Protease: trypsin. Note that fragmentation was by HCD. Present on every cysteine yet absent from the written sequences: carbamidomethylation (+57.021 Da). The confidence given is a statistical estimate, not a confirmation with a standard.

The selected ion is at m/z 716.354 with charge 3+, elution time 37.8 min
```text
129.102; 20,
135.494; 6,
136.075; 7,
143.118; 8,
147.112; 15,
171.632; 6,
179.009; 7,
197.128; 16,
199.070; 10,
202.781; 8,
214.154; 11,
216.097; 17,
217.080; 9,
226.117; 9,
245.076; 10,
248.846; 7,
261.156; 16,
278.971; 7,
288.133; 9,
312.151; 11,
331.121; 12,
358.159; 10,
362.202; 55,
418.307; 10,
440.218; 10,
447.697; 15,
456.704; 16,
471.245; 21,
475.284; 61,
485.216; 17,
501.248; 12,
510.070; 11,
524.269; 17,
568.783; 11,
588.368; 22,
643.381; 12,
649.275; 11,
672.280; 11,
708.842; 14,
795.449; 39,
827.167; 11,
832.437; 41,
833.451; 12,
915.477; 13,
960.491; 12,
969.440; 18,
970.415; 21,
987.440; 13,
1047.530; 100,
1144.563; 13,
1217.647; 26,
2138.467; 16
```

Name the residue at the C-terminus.
K, that is, lysine.

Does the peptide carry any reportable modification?
Modifications to report: none.

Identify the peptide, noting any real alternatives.
QLSEEQNTGISQDEILTNK 98%

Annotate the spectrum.
y1 (147.112), y2 (261.156), y3 (362.202), y4 (475.284), y5 (588.368), y7 (832.437), y8 (960.491), y9 (1047.530), y9++ (524.269), y11 (1217.647), b9 (987.440), y1-H2O (129.102), b3-NH3 (312.151), b4-H2O (440.218), b9-H2O (969.440), b9-NH3 (970.415), a2 (214.154), internal SE-H2O (199.070), internal NT (216.097), internal SE (217.080), internal DE (245.076), internal SQD (331.121), internal DEI (358.159), internal DEIL (471.245)

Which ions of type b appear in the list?
b9.

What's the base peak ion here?
Identity of m/z 1047.530: y9 - the last 9 residues (SQDEILTNK), charge 1+.

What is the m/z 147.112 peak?
m/z 147.112 is y1: the last residue (K), charge 1+.

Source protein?
POTE ankyrin domain family member B2 (POTEB2, H3BUK9), residues 442 to 460 (not unique: other genes encoding it, 4).